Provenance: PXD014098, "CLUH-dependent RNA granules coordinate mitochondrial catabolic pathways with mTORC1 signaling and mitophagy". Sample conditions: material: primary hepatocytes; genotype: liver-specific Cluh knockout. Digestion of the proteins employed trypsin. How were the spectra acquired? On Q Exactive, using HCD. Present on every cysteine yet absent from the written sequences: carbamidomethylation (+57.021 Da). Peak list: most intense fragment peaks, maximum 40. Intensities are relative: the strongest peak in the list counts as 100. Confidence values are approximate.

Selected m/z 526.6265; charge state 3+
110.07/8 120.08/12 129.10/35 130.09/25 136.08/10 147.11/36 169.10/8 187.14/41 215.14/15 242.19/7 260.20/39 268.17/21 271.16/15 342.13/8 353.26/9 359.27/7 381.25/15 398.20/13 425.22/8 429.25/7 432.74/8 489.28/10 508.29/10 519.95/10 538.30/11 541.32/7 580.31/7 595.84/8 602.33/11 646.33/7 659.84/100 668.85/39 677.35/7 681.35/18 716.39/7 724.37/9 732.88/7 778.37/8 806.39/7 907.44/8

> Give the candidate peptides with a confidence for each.
RRVEPPELPEDLK
Match probability: 99%

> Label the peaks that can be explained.
129.10 y1-H2O+; 130.09 y1-NH3+; 147.11 y1+; 242.19 y2-H2O+; 260.20 y2+; 271.16 b4++; 342.13 internal PED; 432.74 b7++; 489.28 b8++; 541.32 b4+; 602.33 b10++; 659.84 b11++; 716.39 b12++

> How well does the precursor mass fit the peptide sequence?
Error +0.2 ppm vs. calculated m/z 526.6264.

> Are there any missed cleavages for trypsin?
2 (after R1 and R2).

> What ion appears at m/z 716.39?
m/z 716.39 corresponds to b12++, i.e. the first 12 residues (RRVEPPELPEDL), charge 2+.